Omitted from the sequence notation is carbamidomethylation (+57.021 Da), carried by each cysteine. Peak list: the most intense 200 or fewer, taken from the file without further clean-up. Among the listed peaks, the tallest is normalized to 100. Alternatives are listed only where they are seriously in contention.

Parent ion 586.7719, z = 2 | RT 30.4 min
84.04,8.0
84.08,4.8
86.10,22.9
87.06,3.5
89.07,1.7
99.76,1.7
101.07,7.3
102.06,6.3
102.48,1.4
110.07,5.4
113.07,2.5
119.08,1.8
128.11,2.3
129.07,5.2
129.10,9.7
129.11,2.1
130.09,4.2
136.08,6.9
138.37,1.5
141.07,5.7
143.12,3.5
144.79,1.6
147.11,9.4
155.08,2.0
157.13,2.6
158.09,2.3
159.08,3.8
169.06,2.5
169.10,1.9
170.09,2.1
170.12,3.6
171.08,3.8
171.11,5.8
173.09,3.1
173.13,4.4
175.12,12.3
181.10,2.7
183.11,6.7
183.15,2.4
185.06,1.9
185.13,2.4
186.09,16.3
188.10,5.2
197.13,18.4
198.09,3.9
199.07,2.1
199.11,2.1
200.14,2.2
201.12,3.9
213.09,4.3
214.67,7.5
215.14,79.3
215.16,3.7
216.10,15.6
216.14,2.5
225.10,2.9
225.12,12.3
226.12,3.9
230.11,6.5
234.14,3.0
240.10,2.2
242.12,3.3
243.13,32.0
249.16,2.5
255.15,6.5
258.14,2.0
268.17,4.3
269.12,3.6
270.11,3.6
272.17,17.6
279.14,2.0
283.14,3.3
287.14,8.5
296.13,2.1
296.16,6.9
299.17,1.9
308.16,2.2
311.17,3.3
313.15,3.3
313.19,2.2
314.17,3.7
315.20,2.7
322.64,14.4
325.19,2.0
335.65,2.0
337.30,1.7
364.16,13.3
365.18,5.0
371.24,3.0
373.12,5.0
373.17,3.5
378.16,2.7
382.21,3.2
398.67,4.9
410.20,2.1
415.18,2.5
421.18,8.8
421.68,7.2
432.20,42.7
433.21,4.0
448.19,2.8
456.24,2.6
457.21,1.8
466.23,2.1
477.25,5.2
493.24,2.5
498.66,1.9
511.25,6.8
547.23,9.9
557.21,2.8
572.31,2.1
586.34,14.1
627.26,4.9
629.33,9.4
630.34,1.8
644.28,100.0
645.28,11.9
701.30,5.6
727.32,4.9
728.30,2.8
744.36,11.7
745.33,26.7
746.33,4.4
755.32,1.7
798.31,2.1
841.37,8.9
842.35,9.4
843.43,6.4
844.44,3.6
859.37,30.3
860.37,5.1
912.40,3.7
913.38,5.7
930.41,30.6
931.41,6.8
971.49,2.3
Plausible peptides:
1) ELANTPDCPR, almost certain, 99%
Formula: C47H77N15O18S; Precursor mass error: +0.1 ppm; Bond coverage: 8 of 9; Source protein: Phosphatidylinositol transfer protein beta isoform (Pitpnb, P53811); Residues: 180-189; Residues whose order the peaks leave open: E1-L2
Peaks accounted for: 175.12: y1, 272.17: y2, 432.20: y3, 547.23: y4, 644.28: y5, 322.64: y5²⁺, 745.33: y6, 373.17: y6²⁺, 859.37: y7, 930.41: y8, 243.13: b2, 314.17: b3, 158.09: y1-NH3, 255.15: y2-NH3, 415.18: y3-NH3, 627.26: y5-NH3, 727.32: y6-H2O, 728.30: y6-NH3, 364.16: y6-H2O²⁺, 841.37: y7-H2O, 842.35: y7-NH3, 421.18: y7-H2O²⁺, 421.68: y7-NH3²⁺, 912.40: y8-H2O, 913.38: y8-NH3, 225.12: b2-H2O, 296.16: b3-H2O, 410.20: b4-H2O, 511.25: b5-H2O, 102.06: a1, 215.14: a2, 157.13: LA-CO internal, 171.11: TP-CO internal, 181.10: TP-H2O internal, 185.13: LA internal, 186.09: AN internal, 188.10: NT-CO internal, 198.09: NT-H2O internal, 199.11: TP internal, 213.09: PD internal, 216.10: NT internal, 269.12: ANT-H2O internal, 287.14: ANT internal, 299.17: LAN internal, 313.15: NTP internal, 373.12: PDC internal, 84.04: imm(E-H2O), 86.10: imm(L/I), 87.06: imm(N), 129.11: imm(R), 216.14: a2 iso1, 433.21: y3 iso1, 645.28: y5 iso1, 746.33: y6 iso1, 860.37: y7 iso1, 931.41: y8 iso1

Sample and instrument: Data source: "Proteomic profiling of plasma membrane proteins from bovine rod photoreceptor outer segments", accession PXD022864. Species listed for the study: Bos taurus and Mus musculus. Proteins digested with trypsin/LysC on paramagnetic beads; retinal sections dissolved in SDS/Tris; C18 trap and HSS T3 column, 90 min gradient; Q Exactive HF DDA, positive mode. The sample: material: retina serial section; section number: 1. Proteins were cut into peptides with trypsin. Recorded with HCD fragmentation (instrument: Q Exactive HF).